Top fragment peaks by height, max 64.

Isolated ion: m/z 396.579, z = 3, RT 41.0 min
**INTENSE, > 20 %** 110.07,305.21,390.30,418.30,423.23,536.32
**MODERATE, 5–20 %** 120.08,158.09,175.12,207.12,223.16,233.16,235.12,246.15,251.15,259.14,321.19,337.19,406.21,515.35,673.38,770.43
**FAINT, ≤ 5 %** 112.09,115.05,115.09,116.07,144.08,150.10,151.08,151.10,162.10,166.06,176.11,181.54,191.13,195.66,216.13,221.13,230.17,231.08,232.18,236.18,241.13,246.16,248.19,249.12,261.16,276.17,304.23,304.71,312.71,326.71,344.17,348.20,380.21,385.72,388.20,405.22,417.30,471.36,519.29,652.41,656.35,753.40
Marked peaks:
110.07 → imm. H
112.09 → imm. R-NH3
120.08 → imm. F
158.09 → y1-NH3
175.12 → y1
207.12 → internal PH-CO
221.13 → internal FT-CO
223.16 → internal HL-CO
233.16 → internal LF-CO
235.12 → internal PH
249.12 → internal FT
251.15 → internal HL
259.14 → y2-NH3
261.16 → internal LF
276.17 → y2
305.21 → tag ion
326.71 → b3^2
337.19 → y5^2
348.20 → internal PHL
385.72 → y6^2
390.30 → a1
405.22 → y3-H2O
406.21 → y3-NH3
418.30 → b1
423.23 → y3
515.35 → b2
519.29 → y4-NH3
536.32 → y4
652.41 → b3
656.35 → y5-NH3
673.38 → y5
753.40 → y6-NH3
770.43 → y6
Likeliest peptide: [TMTpro]-LPHLFTR (almost certain)
Bonds covered: 6 of 6 | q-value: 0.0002 | Organism: Mus musculus | Observed mass: 1186.715 Da

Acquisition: The sample was sourced from Mus musculus. The study compares seven quantitative proteomics strategies (label-free DDA, BoxCar, DIA, and several TMTpro methods including MS2, SPS-MS3, real-time search and complementary ion quantification) on cerebellum from wild type and Fmr1 knockout mice, a model of Fragile X Syndrome. Four biological replicates per genotype, each pooled from three mice, were prepared. In TMT runs all samples of both genotypes are multiplexed in one run. Experimental condition: material: cerebellum; tmt mix: wild type and Fmr1 knockout. Enzymatic digestion was performed using trypsin. The mass spectrometer used was Orbitrap Eclipse, with HCD as the fragmentation method.